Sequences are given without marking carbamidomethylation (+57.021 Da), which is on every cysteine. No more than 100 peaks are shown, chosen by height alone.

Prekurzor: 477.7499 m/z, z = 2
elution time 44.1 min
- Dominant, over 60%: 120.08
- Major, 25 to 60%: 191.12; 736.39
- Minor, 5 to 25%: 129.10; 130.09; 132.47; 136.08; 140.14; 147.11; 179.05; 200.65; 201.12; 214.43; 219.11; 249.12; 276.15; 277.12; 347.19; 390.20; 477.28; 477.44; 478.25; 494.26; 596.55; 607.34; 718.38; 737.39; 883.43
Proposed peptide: AFELFAEK [99%]
Molecular formula: C46H67N9O13
Calculated monoisotopic mass: 953.4858 Da
Error: -0.6 ppm
Intensity explained: 75%
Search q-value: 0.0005
Protein match: Nuclear pore complex protein 15 (npp-15, P34343)
Residues: 486-493
Observed mass: 953.485 Da
Peak annotations:
m/z 147.11: y1
m/z 276.15: y2
m/z 347.19: y3
m/z 494.26: y4
m/z 607.34: y5
m/z 736.39: y6
m/z 219.11: b2
m/z 129.10: y1-H2O
m/z 130.09: y1-NH3
m/z 718.38: y6-H2O
m/z 191.12: a2
m/z 249.12: internal FE-CO
m/z 277.12: internal FE
m/z 390.20: internal FEL
m/z 120.08: immonium F
m/z 737.39: y6 isotope

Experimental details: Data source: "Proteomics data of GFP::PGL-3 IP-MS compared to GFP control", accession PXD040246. Taxonomy: Caenorhabditis elegans. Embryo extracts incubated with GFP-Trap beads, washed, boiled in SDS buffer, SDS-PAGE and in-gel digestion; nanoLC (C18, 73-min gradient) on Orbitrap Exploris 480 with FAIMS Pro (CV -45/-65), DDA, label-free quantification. Experimental condition: material: embryos; treatment: heat stress (26 °C); extract: GFP-Trap immunoprecipitation. Protease for the digest: trypsin. The peptide ions were fragmented by HCD; the mass spectrometer was Orbitrap Exploris 480.